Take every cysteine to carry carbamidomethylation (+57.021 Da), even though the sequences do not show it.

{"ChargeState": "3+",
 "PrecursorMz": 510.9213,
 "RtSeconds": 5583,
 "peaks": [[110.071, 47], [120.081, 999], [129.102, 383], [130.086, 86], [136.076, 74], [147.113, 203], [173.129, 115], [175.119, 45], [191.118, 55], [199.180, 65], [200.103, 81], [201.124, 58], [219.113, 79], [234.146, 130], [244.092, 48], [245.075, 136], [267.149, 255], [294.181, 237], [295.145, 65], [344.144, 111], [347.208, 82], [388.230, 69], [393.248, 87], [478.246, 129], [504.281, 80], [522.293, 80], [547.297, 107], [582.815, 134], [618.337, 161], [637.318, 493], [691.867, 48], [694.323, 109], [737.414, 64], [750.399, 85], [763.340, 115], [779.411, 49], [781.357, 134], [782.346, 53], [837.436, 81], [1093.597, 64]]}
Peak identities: 147.113 [y1 +K]; 294.181 [y2 +F]; 393.248 [y3 +V]; 522.293 [y4 +E]; 637.318 [y5 +D]; 750.399 [y6 +I]; 837.436 [y7 +S]; 347.208 [b3 +KAF]; 478.246 [b4 +M]; 694.323 [b6 +TD]; 781.357 [b7 +S]; 129.102 [y1-H2O]; 130.086 [y1-NH3]; 504.281 [y4-H2O]; 763.340 [b7-H2O]; 173.129 [internal SI-CO]; 191.118 [internal AF-CO]; 201.124 [internal SI]; 219.113 [internal AF]; 245.075 [internal DE]; 344.144 [internal DEV]; 120.081 [imm(F)]
Top hit: KAFMTDSIDEVFK
ID confidence: firm
Alternative assignments: nothing close
Modified residues: none
Elemental formula: C69H107N15O22S
Theoretical neutral mass: 1529.7436 Da
Intensity explained: 72%
Order not fixed by the main ion series: K1-F3, T5-D6

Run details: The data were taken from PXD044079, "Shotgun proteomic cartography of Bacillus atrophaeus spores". Sample species: Bacillus atrophaeus ATCC 9372. Sample details: strain: ATCC 9372; material: spores; extract: SDS-PAGE single band, trypsin digest. Protease: trypsin. Measurements were performed with Q Exactive HF as the instrument.